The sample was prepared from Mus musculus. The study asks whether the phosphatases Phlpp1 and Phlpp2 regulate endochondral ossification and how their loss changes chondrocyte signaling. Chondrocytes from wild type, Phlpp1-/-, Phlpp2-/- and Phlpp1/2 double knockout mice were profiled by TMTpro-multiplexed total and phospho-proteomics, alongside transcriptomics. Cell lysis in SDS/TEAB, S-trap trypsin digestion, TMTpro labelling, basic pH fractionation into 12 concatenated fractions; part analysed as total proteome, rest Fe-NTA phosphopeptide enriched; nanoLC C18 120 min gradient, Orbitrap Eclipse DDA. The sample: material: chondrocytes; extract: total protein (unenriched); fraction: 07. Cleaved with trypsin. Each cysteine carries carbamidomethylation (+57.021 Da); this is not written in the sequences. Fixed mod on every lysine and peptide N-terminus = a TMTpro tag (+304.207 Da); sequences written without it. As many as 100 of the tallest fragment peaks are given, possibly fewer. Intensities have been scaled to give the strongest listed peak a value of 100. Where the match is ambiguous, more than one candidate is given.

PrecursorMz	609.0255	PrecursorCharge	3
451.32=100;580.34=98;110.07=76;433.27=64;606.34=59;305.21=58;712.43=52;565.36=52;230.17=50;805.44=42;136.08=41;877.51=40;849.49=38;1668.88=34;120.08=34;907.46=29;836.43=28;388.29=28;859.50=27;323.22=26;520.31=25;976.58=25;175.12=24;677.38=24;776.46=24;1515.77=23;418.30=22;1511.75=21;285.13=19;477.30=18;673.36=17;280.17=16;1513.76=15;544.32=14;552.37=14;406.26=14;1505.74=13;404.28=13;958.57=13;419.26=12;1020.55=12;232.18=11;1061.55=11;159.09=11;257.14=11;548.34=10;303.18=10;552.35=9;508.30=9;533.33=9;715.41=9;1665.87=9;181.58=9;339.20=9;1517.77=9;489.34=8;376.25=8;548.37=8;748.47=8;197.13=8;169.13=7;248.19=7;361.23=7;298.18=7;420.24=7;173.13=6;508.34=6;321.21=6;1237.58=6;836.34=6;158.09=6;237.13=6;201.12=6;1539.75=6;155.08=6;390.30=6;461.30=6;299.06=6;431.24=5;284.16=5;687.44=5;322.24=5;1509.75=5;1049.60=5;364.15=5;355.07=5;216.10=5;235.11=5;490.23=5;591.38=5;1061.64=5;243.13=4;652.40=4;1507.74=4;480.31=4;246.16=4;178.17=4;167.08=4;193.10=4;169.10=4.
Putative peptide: QFPVTVHFNK
Estimated confidence: 99%
Modifications: only the fixed ones
Formula: C74[13C]14H135N17[15N]4O20
Share of listed intensity explained: 43%
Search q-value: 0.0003
From protein: DEAH (Asp-Glu-Ala-His) box polypeptide 37 (Dhx37, Q6NZL1)
Protein positions: 432-441
Fragment annotation: 110.07 is immonium H; 120.08 is immonium F; 280.17 is internal-PVT-18; 298.18 is internal-PVT; 305.21 is tag ion; 433.27 is b1; 451.32 is y1; 548.34 is y2-17; 552.35 is a2; 565.36 is y2; 580.34 is b2; 712.43 is y3; 748.47 is a4; 776.46 is b4; 849.49 is y4; 859.50 is b5-18; 877.51 is b5; 958.57 is b6-18; 976.58 is b6; 1049.60 is y6
Probably mixed in: TAEAQLAYELQGAR (3+, m/z 609.00): 175.12 is y1; 246.16 is y2; 303.18 is y3; 431.24 is y4; 477.30 is b2; 544.32 is y5; 606.34 is b3; 673.36 is y6; 677.38 is b4; 805.44 is b5; 836.43 is y7; 907.46 is y8; 1020.55 is y9